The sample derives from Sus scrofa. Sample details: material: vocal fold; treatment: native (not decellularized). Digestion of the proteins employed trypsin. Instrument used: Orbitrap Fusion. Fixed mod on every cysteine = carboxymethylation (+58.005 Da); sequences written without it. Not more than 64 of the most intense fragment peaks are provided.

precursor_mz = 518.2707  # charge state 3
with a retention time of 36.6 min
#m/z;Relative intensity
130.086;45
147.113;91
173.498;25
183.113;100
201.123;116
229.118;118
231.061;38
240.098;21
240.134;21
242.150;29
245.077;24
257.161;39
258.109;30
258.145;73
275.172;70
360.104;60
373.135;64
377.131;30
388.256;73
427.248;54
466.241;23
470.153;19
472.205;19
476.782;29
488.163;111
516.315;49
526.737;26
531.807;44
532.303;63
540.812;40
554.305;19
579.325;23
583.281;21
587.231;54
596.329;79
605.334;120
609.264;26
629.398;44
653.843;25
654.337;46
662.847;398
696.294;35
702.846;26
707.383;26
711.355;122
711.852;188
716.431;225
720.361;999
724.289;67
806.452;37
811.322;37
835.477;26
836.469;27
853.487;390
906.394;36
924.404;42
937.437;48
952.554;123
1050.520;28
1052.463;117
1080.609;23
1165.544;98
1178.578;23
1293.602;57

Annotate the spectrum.
147.113 (y(1)), 275.172 (y(2)), 388.256 (y(3)), 516.315 (y(4)), 629.398 (y(5)), 716.431 (y(6)), 853.487 (y(7)), 427.248 (y(7)^2), 952.554 (y(8)), 476.782 (y(8)^2), 1080.609 (y(9)), 540.812 (y(9)^2), 605.334 (y(10)^2), 662.847 (y(11)^2), 720.361 (y(12)^2), 229.118 (b(2)), 924.404 (b(8)), 1165.544 (b(10)), 583.281 (b(10)^2), 130.086 (y(1)-NH3), 257.161 (y(2)-H2O), 258.145 (y(2)-NH3), 835.477 (y(7)-H2O), 836.469 (y(7)-NH3), 531.807 (y(9)-H2O^2), 532.303 (y(9)-NH3^2), 596.329 (y(10)-H2O^2), 653.843 (y(11)-H2O^2), 654.337 (y(11)-NH3^2), 711.355 (y(12)-H2O^2), 711.852 (y(12)-NH3^2), 906.394 (b(8)-H2O), 201.123 (a(2)), 231.061 (internal DD), 240.098 (internal EQ-H2O), 242.150 (internal LQ), 245.077 (internal DE), 258.109 (internal EQ), 360.104 (internal DDE), 373.135 (internal DEQ), 466.241 (internal HSLQ), 472.205 (internal DEQV), 488.163 (internal DDEQ)

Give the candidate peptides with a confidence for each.
IDDEQVHSLQLQK
Probability: 99%